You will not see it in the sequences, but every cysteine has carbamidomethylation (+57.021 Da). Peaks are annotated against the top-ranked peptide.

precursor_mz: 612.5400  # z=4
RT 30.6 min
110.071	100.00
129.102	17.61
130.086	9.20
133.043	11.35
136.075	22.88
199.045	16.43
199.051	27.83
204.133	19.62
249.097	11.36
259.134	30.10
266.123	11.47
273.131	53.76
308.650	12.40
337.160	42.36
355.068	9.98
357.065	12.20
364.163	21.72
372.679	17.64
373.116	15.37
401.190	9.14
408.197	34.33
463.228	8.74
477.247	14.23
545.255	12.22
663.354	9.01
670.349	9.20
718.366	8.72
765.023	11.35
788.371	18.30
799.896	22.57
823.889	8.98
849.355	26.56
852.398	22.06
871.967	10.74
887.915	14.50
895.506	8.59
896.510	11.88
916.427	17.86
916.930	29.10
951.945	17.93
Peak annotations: 204.13 y2 | 364.16 y3 | 477.25 y4 | 849.36 y7 | 788.37 y14++ | 823.89 y15++ | 852.40 y16++ | 887.92 y17++ | 916.43 y18++ | 951.95 y19++ | 266.12 b2 | 337.16 b3 | 408.20 b4 | 545.26 b5 | 273.13 b5++ | 308.65 b6++ | 372.68 b8++ | 401.19 b9++ | 718.37 b16++ | 799.90 b17++ | 129.10 y1-H2O | 130.09 y1-NH3 | 249.10 b2-NH3 | 373.12 int PCD | 110.07 immonium H | 133.04 immonium C(cam) | 136.08 immonium Y | 916.93 y18++ isotope
Rank 1: HQAAHAGAGAGGPRPVYPCDLCGK
Match confidence: high
Matched intensity: 79% | Protein: Zinc finger protein 865 (ZNF865, P0CJ78) | Position in protein: 425-448 | Organism: Homo sapiens

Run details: Material from Homo sapiens was analysed. Sample conditions: strain: HEK293; material: cells; method: SILAC labelling; fraction: 09. The protease used was trypsin. Method used for fragmentation: HCD.